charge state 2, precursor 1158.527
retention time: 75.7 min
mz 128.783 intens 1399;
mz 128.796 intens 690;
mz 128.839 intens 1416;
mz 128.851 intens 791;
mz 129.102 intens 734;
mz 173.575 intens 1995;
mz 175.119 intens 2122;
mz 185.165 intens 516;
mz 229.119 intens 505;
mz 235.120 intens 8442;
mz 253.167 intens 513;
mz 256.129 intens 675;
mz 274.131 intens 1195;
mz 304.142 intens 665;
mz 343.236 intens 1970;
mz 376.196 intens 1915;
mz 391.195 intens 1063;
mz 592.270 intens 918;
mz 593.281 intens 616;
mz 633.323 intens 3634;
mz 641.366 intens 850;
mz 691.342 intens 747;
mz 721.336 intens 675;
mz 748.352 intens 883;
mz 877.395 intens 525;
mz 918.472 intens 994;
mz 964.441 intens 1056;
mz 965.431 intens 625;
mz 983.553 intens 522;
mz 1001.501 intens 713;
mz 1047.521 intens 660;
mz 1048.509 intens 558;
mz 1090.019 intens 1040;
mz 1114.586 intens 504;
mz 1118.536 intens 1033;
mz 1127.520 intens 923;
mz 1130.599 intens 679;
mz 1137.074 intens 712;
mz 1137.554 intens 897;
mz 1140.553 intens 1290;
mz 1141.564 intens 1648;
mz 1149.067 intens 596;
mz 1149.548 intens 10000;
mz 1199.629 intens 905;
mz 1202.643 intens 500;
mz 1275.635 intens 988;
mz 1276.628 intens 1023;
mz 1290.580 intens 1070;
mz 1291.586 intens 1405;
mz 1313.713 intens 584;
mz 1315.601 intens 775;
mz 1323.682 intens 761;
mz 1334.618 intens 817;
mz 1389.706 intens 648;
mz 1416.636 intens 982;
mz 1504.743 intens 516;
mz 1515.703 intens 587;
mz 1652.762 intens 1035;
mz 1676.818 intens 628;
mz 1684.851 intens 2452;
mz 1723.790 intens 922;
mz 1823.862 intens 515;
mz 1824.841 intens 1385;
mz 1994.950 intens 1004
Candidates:
1) HPSAVTAC(mmts)N(deam)LDLENLVTDSNR	50%
2) HPSAVTAC(mmts)NLDLEN(deam)LVTDSNR	5%
Too few site-determining ions to place the modification firmly.
Fragment ions, taking the likeliest candidate:
- 175.119: y1
- 229.119: int. N(deam)L
- 235.120: b2
- 304.142: b3-H2O
- 376.196: y3
- 592.270: y5
- 691.342: y6
- 918.472: y8
- 1047.521: y9
- 1090.019: y20++
- 1149.548: prec-H2O++
- 1275.635: y11
- 1276.628: y11 13C
- 1652.762: y14
- 1723.790: y15
- 1824.841: y16
- 1994.950: y18

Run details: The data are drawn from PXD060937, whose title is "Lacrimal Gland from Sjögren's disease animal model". Sample: Mus musculus. Conditions of this sample: material: lacrimal gland; strain: BALB/c; health: healthy control; time: 38 weeks of age; extract: urea lysate, S-Trap tryptic digest. Peptides were produced with trypsin as the protease. The instrument was Orbitrap Fusion ETD, and the fragmentation method was HCD.